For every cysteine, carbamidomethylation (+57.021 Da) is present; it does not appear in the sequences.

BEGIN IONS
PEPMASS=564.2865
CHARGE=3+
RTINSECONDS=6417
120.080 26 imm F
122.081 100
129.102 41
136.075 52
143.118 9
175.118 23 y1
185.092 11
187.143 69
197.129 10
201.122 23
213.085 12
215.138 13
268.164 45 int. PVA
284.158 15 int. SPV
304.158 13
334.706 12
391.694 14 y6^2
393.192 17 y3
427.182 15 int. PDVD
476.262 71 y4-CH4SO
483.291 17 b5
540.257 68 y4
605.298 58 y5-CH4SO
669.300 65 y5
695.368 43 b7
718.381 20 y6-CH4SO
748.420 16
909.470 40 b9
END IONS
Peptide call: KSPVAPDVDLEFM(+15.99)AR
Assignment confidence: confident, 99%
Next best: none found
PTMs: oxidation on M13; Calculated mass: 1689.8396 Da; Explained intensity: 58%; Bond coverage: 7 of 14; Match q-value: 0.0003; Precursor neutral mass: 1689.838 Da

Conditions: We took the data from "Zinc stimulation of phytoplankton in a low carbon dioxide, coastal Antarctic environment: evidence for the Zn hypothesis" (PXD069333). Conditions of this sample: organism: marine phytoplankton community (marine metagenome); material: seawater particulate biomass on GFF filter; setting: coastal Antarctic surface ocean, shipboard incubation. The peptides result from digestion with trypsin. Instrument used: Orbitrap Fusion.